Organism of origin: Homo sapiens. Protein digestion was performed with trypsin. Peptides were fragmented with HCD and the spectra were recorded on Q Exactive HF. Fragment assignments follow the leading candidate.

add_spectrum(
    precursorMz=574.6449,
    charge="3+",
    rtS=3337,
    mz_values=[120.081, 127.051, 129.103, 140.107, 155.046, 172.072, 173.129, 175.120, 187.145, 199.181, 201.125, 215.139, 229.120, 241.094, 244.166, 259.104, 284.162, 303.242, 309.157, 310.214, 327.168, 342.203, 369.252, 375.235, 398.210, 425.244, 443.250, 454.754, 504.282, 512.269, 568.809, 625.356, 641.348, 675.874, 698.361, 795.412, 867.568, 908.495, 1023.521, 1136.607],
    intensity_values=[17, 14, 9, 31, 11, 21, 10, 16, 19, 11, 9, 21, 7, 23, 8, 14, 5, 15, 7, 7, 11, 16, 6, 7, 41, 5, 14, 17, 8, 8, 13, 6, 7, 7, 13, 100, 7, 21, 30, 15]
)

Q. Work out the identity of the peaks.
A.
y_1 +R 175.120
y_3 +SL 375.235
y_4 +E 504.282
y_6 +GH 698.361
y_7 +P 795.412
y_7++ 398.210
y_8 +L 908.495
y_8++ 454.754
y_9 +D 1023.521
y_9++ 512.269
y_10 +I 1136.607
y_10++ 568.809
y_11++ +L 625.356
y_12++ +T 675.874
b_2 +GN 172.072
b_3 +S 259.104
b_2-NH3 155.046
b_3-H2O 241.094
internal-SL-CO 173.129
internal-LT-CO 187.145
internal-SL 201.125
internal-LT 215.139
internal-ID 229.120
internal-LID 342.203
internal-TLID 443.250

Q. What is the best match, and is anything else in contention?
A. GNSLTLIDLPGHESLR [99%]

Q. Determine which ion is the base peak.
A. You are looking at y_7 at m/z 795.412, which corresponds to the last 7 residues (PGHESLR), charge 1+.

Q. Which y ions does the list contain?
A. y1, y3, y4, y6, y7, y8, y9, y10, y11 and y12.

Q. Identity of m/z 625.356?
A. Assignment for m/z 625.356: y_11++, i.e. the last 11 residues (LIDLPGHESLR), charge 2+.